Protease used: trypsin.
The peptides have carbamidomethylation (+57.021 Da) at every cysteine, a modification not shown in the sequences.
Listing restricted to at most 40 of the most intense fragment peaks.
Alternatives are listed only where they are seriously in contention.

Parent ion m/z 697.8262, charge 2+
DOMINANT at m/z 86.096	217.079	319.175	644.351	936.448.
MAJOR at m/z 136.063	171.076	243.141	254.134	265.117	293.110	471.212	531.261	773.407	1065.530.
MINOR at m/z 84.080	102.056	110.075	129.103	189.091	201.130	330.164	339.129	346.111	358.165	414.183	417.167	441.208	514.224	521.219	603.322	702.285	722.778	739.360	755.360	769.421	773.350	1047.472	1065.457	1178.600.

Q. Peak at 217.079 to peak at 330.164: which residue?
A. Observed difference: 113.085. Matching residue: leucine or isoleucine (L/I). Residue mass: 113.084.

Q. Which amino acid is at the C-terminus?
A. R (arginine).

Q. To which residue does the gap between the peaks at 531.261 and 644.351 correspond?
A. The difference is 113.090, which corresponds to leucine or isoleucine (L/I), residue mass 113.084.

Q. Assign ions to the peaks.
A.
mz,ion
319.175,y3+
217.079,b2+
644.351,y6+
936.448,y8+
86.096,L/I immonium
531.261,y5+
773.407,y7+
243.141,internal LE
102.056,E immonium
189.091,a2+
358.165,internal DLE
417.167,y4-NH3+
441.208,b4-H2O+
1047.472,y9-H2O+
1065.457,y9+
330.164,b3+
514.224,y5-NH3+
1178.600,y10+
755.360,y7-H2O+

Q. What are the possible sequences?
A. TDLEYELPDGSR (very strong, 99%)

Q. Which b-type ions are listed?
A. b2 and b3.

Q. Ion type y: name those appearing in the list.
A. y3, y5, y6, y7, y8, y9 and y10.